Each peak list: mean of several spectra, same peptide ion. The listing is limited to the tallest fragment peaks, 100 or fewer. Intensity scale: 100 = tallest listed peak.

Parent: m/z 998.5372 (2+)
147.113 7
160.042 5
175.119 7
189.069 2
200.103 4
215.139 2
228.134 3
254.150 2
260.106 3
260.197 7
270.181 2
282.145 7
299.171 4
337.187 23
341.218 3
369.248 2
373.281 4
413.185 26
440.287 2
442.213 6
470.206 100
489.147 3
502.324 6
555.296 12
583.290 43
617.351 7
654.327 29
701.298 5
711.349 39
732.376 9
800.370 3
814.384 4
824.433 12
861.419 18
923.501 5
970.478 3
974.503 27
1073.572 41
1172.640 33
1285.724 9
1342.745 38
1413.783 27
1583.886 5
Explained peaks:
147.11,y(1) +K
260.20,y(2) +L
373.28,y(3) +I
502.32,y(4) +E
617.35,y(5) +D
732.38,y(6) +D
861.42,y(7) +E
974.50,y(8) +I
1073.57,y(9) +V
1172.64,y(10) +V
1285.72,y(11) +L
1342.75,y(12) +G
1413.78,y(13) +A
1583.89,y(15) +GL
282.15,b(3) +Q[Gln->pyro-Glu]VA
413.19,b(4) +M
470.21,b(5) +G
583.29,b(6) +L
654.33,b(7) +A
711.35,b(8) +G
824.43,b(9) +L
923.50,b(10) +V
254.15,a(3)
442.21,a(5)
555.30,a(6)
189.07,MG internal
260.11,AMG internal
270.18,GLV internal
299.17,GLAG internal
341.22,AGLV internal
369.25,GLVV internal
489.15,EDDE internal
Sequence: Q[Gln->pyro-Glu]VAMGLAGLVVIEDDEILK
Confidence: 0.99
Theoretical neutral mass: 1995.0598 Da; Explained intensity: 90%; From protein: Multicopper oxidase CueO (cueO, P36649); Protein positions: 151-169; Protein's organism: Escherichia coli; Order not fixed by the main ion series: Q1-A3

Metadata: The sample comes from Escherichia coli. Fragmentation method: HCD.